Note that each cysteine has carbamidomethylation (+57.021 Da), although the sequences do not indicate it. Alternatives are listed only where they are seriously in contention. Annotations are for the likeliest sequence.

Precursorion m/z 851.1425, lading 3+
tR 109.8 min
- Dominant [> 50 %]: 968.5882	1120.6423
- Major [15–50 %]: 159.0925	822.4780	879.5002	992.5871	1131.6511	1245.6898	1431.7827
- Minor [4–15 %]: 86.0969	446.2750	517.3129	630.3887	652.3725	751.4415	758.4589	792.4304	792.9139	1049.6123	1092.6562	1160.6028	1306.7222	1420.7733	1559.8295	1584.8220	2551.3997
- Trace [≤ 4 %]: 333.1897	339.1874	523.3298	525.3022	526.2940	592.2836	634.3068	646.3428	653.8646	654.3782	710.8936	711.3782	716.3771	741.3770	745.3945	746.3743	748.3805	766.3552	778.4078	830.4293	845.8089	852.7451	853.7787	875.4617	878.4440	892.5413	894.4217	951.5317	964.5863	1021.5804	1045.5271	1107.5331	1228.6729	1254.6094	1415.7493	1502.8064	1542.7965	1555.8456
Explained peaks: 333.1897: y2, 446.2750: y3, 517.3129: y4, 630.3887: y5, 758.4589: y6, 968.5882: y8, 1131.6511: y9, 1245.6898: y10, 1431.7827: y11, 1502.8064: y12, 1559.8295: y13, 652.3725: b6, 751.4415: b7, 822.4780: b8, 879.5002: b9, 992.5871: b10, 1049.6123: b11, 525.3022: b11^2+, 1120.6423: b12, 1306.7222: b13, 653.8646: b13^2+, 1420.7733: b14, 710.8936: b14^2+, 792.4304: b15^2+, 1228.6729: y10-NH3, 1542.7965: y13-NH3, 964.5863: a10, 2551.3997: p, 86.0969: immonium L/I, 159.0925: immonium W
Peptide call: REPLGVVAGIGAWNYPIQIALWK
Probability: 99%
PTMs: none
Chemical formula: C122H187N31O29
Share of listed intensity explained: 81%
Backbone bonds with an ion: 15 of 22
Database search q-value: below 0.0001
Protein: Betaine aldehyde dehydrogenase (betB, Q3K5H4)
Residues: 140-162
Taxon: Pseudomonas fluorescens
Precursor neutral mass: 2550.406 Da
Order not fixed by the main ion series: R1-V6, P16-I17, W22-K23

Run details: The sample is from Pseudomonas fluorescens. Sample conditions: material: cells; medium: BHI broth; time: 24 h growth; extract: whole-cell lysate, tryptic digest. Digestion of the proteins employed trypsin. For these measurements the instrument was TripleTOF 6600.